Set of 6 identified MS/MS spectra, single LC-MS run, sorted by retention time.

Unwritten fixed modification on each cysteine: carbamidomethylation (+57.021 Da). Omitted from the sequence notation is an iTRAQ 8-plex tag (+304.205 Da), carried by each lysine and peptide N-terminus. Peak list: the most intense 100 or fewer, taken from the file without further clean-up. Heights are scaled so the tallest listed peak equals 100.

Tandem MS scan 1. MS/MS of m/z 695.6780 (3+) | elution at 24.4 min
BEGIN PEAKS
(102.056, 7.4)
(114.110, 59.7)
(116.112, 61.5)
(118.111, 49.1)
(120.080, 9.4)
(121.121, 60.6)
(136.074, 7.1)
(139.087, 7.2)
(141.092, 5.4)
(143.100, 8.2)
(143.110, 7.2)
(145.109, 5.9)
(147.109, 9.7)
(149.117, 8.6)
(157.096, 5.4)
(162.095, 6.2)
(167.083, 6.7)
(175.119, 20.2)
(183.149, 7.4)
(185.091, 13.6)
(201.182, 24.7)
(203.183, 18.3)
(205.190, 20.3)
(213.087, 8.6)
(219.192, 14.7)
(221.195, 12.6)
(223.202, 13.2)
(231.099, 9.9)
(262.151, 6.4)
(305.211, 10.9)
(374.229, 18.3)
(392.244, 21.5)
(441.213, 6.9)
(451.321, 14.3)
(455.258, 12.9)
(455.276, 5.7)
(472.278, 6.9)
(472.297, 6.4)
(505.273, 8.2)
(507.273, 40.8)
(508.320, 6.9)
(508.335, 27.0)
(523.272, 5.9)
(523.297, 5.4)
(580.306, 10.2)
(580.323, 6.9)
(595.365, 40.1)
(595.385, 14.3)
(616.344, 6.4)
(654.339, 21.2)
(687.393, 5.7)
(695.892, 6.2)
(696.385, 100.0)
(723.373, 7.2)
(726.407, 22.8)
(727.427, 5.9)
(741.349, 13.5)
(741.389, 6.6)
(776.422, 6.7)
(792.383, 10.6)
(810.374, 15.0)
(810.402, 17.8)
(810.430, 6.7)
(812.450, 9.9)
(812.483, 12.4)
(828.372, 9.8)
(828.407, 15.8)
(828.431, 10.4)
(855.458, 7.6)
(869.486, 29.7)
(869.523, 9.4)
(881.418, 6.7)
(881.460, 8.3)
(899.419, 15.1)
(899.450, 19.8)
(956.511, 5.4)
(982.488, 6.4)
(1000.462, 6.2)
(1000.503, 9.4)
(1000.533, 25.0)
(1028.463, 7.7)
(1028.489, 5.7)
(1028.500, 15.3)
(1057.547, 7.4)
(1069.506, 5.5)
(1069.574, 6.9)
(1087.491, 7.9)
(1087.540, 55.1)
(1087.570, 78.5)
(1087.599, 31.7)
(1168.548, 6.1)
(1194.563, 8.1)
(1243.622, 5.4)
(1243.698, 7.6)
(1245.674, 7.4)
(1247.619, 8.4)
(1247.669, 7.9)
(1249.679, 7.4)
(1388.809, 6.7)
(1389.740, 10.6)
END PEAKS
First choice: SDFSSAETTEMSGK [99%]
Calculated monoisotopic mass: 2084.0193 Da; Intensity explained: 35%; Bonds covered: 12 of 13; Neutral mass: 2084.012 Da; Order not shown by the fragments: none
What each peak is:
Imm-E: 102.06
reporter: 114.11
reporter: 116.11
reporter: 118.11
reporter: 121.12
tag ion: 305.21
b1: 392.24
y1: 451.32
b2: 507.27
y2: 508.34
y3: 595.37
b3: 654.34
b4-H2O: 723.37
y4: 726.41
b5-H2O: 810.40
b5: 828.41
y5: 855.46
b6-H2O: 881.42
b6: 899.45
y6: 956.51
b7: 1028.49
y7: 1057.55

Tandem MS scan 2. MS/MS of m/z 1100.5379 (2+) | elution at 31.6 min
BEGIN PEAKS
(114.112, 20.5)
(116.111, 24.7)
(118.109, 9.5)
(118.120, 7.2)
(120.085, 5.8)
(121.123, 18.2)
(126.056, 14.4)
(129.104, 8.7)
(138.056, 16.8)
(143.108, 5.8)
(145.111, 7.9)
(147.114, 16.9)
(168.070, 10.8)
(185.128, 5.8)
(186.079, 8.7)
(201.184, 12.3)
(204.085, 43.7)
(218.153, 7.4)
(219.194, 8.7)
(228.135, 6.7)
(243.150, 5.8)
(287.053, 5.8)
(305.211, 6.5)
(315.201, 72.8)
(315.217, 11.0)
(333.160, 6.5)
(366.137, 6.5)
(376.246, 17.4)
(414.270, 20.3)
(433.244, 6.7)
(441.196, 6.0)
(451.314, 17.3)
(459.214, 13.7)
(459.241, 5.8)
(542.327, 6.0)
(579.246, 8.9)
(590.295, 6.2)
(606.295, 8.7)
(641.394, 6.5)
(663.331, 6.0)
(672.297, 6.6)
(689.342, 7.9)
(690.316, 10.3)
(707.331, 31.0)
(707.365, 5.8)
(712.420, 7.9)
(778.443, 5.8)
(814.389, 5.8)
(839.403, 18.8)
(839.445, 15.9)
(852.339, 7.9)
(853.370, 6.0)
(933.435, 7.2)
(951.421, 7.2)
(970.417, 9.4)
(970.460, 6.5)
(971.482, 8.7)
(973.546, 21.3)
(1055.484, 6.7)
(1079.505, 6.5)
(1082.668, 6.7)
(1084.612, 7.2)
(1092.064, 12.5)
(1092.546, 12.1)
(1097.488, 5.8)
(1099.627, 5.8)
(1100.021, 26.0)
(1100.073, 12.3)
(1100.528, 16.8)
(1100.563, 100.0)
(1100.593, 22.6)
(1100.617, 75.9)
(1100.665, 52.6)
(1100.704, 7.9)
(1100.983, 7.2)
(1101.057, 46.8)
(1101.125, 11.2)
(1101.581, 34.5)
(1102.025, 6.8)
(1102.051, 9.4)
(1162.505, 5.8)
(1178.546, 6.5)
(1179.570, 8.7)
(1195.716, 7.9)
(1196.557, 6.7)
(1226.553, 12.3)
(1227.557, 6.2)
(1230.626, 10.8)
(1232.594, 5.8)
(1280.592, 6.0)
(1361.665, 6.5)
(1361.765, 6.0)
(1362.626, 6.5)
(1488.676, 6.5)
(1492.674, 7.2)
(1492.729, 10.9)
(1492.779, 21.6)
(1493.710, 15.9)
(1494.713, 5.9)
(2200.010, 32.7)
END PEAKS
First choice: AGYQDMPEYENFK [90%]
Calculated monoisotopic mass: 2199.0768 Da; Intensity explained: 13%; Bonds covered: 6 of 12; Neutral mass: 2199.061 Da; Order not shown by the fragments: G2-D5, P7-E8, Y9-E10, N11-F12
What each peak is:
reporter: 114.11
reporter: 116.11
reporter: 118.11
reporter: 118.12
tag ion: 305.21
b1: 376.25
y1: 451.31
b4-NH3: 707.37
y3: 712.42
b5: 839.40
b6: 970.46
b8-H2O: 1178.55
b8: 1196.56
y7: 1230.63
y8: 1361.67
b10: 1488.68

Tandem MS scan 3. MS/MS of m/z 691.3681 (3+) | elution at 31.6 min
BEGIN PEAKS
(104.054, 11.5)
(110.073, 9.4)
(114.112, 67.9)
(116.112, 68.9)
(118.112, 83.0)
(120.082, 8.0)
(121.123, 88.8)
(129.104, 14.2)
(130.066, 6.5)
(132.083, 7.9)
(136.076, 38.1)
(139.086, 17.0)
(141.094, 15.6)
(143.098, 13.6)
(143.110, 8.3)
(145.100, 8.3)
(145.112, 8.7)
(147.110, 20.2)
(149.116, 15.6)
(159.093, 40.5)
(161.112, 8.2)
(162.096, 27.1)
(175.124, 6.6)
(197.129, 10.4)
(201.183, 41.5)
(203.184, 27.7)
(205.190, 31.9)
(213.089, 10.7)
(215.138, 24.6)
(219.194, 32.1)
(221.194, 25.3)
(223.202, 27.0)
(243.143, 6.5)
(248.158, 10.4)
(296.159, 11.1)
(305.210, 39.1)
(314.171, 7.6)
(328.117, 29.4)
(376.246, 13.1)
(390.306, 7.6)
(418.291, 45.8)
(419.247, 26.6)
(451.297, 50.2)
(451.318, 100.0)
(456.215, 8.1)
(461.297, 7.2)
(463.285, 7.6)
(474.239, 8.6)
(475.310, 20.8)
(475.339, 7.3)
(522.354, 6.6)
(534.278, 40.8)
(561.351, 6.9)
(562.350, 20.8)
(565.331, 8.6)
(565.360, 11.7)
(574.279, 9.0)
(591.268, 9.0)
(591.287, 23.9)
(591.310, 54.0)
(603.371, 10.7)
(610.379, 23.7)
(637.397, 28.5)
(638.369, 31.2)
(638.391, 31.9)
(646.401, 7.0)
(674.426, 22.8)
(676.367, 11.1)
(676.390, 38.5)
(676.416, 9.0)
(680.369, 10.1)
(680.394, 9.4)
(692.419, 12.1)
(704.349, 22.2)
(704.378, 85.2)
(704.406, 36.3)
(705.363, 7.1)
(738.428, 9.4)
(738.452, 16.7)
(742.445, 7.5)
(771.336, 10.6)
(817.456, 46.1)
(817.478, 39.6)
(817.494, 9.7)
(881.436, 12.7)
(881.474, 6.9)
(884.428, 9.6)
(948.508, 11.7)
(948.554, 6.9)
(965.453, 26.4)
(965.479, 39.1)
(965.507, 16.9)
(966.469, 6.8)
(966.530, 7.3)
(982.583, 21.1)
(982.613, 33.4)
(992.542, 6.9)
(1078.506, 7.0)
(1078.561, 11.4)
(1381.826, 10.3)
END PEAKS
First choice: IGYPDDIISNDNK [90%]
Calculated monoisotopic mass: 2071.1047 Da; Intensity explained: 32%; Bonds covered: 9 of 12; Neutral mass: 2071.082 Da; Order not shown by the fragments: P4-D6, S9-N10
What each peak is:
reporter: 114.11
reporter: 116.11
reporter: 118.11
reporter: 121.12
Imm-Y: 136.08
tag ion: 305.21
a1: 390.31
b1: 418.29
y1: 451.32
b2: 475.31
y2: 565.36
a3: 610.38
b3: 638.39
y3: 680.39
y5: 881.47
b6: 965.48
b7: 1078.56

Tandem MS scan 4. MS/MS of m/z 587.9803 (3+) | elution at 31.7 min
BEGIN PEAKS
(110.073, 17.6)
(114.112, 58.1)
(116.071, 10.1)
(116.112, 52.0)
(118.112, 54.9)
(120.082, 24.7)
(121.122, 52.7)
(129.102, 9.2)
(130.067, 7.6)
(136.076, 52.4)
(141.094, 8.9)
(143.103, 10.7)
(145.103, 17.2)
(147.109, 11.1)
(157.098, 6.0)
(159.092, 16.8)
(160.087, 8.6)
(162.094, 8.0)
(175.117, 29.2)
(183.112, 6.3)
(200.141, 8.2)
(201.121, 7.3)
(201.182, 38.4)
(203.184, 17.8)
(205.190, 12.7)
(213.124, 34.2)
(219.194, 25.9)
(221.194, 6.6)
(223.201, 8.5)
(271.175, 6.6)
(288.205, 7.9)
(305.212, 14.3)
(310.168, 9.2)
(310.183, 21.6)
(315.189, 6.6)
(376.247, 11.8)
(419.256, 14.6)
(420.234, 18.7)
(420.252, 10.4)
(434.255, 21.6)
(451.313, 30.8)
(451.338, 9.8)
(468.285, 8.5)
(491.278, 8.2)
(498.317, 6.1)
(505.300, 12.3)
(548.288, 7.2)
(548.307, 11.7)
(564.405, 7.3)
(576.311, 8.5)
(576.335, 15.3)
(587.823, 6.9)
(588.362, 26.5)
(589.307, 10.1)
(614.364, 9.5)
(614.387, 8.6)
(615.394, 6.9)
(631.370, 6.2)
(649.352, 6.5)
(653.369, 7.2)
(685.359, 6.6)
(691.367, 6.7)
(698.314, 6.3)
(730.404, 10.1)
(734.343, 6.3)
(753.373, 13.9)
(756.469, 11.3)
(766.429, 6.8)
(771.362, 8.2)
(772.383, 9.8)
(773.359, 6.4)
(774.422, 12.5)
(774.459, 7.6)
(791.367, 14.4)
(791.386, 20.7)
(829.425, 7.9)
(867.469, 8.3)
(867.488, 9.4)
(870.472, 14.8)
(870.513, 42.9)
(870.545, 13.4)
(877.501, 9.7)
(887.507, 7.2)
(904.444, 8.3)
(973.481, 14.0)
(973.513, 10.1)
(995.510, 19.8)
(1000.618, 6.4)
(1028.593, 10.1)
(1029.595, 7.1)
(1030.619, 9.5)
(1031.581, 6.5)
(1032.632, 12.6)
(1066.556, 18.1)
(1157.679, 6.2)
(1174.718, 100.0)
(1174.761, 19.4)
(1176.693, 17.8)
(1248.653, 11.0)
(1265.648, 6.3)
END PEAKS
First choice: AEAPGHQALSWPPP [90%]
Calculated monoisotopic mass: 1760.9153 Da; Intensity explained: 27%; Bonds covered: 8 of 13; Neutral mass: 1760.919 Da; Order not shown by the fragments: P4-G5, L9-P12
What each peak is:
Imm-H: 110.07
reporter: 114.11
reporter: 116.11
reporter: 118.11
reporter: 121.12
Imm-W: 159.09
y2: 213.12
tag ion: 305.21
b1: 376.25
b2: 505.30
b3: 576.34
b5: 730.40
b6: 867.47
b7: 995.51
b8: 1066.56
b10-H2O: 1248.65

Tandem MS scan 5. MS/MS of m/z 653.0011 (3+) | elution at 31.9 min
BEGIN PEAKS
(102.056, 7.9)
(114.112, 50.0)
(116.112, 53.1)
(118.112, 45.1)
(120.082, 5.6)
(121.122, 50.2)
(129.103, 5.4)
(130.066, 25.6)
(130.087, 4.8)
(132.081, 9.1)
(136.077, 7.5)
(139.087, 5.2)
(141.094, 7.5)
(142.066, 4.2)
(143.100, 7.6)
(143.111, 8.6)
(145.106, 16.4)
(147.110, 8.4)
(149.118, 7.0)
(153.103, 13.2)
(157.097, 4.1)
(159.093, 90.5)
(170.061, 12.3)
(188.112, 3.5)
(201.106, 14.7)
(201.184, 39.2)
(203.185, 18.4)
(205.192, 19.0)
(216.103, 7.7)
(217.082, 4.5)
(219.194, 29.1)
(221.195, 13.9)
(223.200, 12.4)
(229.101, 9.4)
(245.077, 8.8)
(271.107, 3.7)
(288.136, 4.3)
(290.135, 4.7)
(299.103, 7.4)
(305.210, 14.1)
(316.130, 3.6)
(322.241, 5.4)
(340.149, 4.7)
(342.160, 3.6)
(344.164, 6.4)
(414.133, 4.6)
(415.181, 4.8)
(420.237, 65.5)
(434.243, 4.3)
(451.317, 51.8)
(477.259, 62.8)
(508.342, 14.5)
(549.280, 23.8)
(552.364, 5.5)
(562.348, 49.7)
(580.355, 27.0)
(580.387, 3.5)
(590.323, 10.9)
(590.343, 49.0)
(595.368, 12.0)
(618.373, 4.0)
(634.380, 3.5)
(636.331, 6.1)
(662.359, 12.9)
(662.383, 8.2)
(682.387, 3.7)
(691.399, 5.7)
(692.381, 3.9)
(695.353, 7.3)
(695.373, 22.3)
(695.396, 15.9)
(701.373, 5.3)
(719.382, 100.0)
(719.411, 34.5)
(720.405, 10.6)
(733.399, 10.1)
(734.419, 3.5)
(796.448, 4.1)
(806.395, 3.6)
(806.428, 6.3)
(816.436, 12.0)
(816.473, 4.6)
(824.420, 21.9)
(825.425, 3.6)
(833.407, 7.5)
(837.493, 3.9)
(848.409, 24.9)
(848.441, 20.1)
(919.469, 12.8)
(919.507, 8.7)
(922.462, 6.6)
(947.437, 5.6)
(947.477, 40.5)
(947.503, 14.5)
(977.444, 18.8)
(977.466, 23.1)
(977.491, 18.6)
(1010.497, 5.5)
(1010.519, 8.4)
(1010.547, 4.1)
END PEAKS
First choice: DGIEPMWEDEK [90%]
Calculated monoisotopic mass: 1955.9760 Da; Intensity explained: 54%; Bonds covered: 9 of 10; Neutral mass: 1955.981 Da; Order not shown by the fragments: E8-D9
What each peak is:
Imm-E: 102.06
reporter: 114.11
reporter: 116.11
reporter: 118.11
reporter: 121.12
Imm-W: 159.09
internal PM-CO: 201.11
internal ED-CO: 217.08
internal PM: 229.10
internal ED: 245.08
internal WE-CO: 288.14
tag ion: 305.21
internal WE: 316.13
internal PMW: 415.18
b1: 420.24
y1: 451.32
b2: 477.26
a3: 562.35
y2: 580.36
b3: 590.34
b4-H2O: 701.37
b4: 719.38
y4-H2O: 806.43
b5: 816.44
y4: 824.42
y4 iso1: 825.43
b6: 947.48
y5: 1010.52

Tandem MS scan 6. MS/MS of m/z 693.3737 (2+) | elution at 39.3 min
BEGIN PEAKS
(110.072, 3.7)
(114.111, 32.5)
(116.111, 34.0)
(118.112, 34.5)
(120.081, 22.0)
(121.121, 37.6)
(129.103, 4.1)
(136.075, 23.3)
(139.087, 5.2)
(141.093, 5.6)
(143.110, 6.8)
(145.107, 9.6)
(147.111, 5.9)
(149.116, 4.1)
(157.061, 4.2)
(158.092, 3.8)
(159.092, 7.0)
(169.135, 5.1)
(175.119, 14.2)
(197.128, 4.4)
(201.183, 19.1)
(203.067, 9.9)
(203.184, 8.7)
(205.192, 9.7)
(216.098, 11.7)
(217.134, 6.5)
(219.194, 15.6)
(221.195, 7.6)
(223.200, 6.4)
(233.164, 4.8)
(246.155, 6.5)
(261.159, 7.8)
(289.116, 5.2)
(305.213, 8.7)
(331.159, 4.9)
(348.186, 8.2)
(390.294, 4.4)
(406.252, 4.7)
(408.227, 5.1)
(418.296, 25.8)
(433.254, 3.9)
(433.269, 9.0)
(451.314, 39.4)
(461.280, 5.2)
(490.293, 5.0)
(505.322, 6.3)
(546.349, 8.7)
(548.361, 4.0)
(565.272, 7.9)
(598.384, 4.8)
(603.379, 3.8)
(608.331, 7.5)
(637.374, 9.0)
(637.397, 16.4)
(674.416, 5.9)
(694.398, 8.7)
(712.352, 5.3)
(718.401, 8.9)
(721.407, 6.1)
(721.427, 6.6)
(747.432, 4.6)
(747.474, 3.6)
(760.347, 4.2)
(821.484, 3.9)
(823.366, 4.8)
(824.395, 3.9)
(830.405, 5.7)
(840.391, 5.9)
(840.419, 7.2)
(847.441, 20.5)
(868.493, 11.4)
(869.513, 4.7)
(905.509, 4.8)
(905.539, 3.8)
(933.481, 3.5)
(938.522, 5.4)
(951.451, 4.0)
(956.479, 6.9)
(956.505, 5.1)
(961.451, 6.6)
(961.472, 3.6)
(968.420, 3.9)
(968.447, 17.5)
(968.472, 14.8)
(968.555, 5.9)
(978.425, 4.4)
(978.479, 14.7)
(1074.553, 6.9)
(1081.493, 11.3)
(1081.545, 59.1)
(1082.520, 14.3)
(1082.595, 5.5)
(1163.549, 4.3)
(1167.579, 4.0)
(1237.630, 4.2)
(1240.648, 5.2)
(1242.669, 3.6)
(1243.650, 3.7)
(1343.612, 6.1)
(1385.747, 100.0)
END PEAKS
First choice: LQQFFNER [90%]
Calculated monoisotopic mass: 1384.7406 Da; Intensity explained: 35%; Bonds covered: 7 of 7; Neutral mass: 1384.733 Da; Order not shown by the fragments: none
What each peak is:
reporter: 114.11
reporter: 116.11
reporter: 118.11
reporter: 121.12
y1-NH3: 158.09
y1: 175.12
tag ion: 305.21
b1: 418.30
b2: 546.35
y4: 565.27
b3: 674.42
y5: 712.35
b4: 821.48
y6-NH3: 823.37
y6: 840.39
y7: 968.45
b5: 968.56
b6: 1082.60
prec: 1385.75

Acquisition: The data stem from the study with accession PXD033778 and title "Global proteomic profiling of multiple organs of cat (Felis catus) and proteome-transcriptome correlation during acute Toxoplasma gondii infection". Taxon: Felis catus. Experimental condition: time: 7 days post-infection. Protease used: trypsin. MS/MS acquired on TripleTOF 5600.